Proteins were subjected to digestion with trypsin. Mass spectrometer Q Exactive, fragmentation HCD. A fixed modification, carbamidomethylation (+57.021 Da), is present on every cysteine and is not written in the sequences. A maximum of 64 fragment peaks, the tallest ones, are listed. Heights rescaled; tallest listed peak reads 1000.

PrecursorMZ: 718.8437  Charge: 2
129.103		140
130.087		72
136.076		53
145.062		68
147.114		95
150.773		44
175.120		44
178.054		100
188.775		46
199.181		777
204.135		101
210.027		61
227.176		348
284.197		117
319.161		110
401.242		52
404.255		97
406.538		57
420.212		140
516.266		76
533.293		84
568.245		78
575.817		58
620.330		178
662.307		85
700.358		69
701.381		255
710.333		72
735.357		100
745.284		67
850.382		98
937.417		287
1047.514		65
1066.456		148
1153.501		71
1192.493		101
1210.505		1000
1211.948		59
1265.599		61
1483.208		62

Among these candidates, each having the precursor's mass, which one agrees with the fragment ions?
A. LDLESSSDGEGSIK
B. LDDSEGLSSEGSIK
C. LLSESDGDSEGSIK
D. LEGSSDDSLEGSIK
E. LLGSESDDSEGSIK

Pick E, LLGSESDDSEGSIK. Number of matched b and y ions: 4 for A, 5 for B, 8 for C, 4 for D and 13 for E.

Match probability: 99%
What each peak is: [(129.103, "y1-H2O"), (130.087, "y1-NH3"), (145.062, "internal GS"), (147.114, "y1"), (199.181, "a2"), (227.176, "b2"), (284.197, "b3"), (404.255, "y4"), (516.266, "y5-NH3"), (533.293, "y5"), (568.245, "y11-H2O^2+"), (620.330, "y6"), (662.307, "y13^2+"), (710.333, "precursor-NH3^2+"), (735.357, "y7"), (850.382, "y8"), (937.417, "y9"), (1066.456, "y10"), (1153.501, "y11"), (1192.493, "y12-H2O"), (1210.505, "y12")]